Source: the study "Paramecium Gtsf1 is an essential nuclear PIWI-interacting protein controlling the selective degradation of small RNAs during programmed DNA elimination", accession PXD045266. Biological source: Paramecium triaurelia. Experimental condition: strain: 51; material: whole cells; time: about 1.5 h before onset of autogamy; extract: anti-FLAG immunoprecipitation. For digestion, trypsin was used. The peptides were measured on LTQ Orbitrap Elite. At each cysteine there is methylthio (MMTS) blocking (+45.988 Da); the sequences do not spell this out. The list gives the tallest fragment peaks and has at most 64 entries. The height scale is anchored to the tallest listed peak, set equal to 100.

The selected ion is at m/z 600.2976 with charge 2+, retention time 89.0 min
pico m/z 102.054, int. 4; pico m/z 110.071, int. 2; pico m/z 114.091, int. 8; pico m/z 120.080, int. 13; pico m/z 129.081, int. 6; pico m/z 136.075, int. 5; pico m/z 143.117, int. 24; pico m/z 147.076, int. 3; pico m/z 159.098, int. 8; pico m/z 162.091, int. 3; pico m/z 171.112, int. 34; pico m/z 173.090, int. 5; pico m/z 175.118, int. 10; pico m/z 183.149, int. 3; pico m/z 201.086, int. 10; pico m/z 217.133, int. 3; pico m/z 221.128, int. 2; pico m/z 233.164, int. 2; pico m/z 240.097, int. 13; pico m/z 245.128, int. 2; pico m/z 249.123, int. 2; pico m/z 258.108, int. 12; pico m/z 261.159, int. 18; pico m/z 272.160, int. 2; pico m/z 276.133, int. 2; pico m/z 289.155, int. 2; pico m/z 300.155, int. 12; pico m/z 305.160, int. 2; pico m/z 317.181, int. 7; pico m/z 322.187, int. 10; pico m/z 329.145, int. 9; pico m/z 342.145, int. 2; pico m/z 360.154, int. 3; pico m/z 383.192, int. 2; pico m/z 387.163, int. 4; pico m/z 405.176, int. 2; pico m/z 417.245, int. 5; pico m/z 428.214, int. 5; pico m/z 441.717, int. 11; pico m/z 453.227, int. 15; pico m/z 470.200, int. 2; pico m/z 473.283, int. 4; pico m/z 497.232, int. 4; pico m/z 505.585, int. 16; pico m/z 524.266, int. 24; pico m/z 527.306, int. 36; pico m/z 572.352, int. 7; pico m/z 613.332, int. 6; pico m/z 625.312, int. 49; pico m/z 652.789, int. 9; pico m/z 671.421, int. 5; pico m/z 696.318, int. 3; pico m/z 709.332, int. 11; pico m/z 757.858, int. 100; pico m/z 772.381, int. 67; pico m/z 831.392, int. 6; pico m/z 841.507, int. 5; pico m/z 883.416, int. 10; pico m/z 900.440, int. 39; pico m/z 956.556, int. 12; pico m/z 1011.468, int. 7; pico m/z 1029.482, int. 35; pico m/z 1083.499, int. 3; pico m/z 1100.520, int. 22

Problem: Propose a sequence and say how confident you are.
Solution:
1. VAEQFTAMFR	confident, 99%

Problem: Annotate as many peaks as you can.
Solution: 175.118 y1, 322.187 y2, 453.227 y3, 524.266 y4, 625.312 y5, 772.381 y6, 900.440 y7, 1029.482 y8, 1100.520 y9, 171.112 b2, 300.155 b3, 428.214 b4, 305.160 y2-NH3, 883.416 y7-NH3, 441.717 y7-H2O(2+), 1011.468 y8-H2O, 1083.499 y9-NH3, 143.117 a2, 272.160 a3, 173.090 internal-TA, 201.086 internal-AE, 221.128 internal-FT-CO, 240.097 internal-EQ-H2O, 249.123 internal-FT, 258.108 internal-EQ, 276.133 internal-QF, 329.145 internal-AEQ, 387.163 internal-EQF-H2O, 405.176 internal-EQF, 102.054 imm. E, 120.080 imm. F

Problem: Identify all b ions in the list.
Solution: b2, b3 and b4.

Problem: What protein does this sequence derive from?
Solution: Tubulin beta chain (POCTA_138.1.T1010017, A0A8S1YPB3, Paramecium octaurelia), residues 381 to 390 (not unique: other genes encoding it, 1).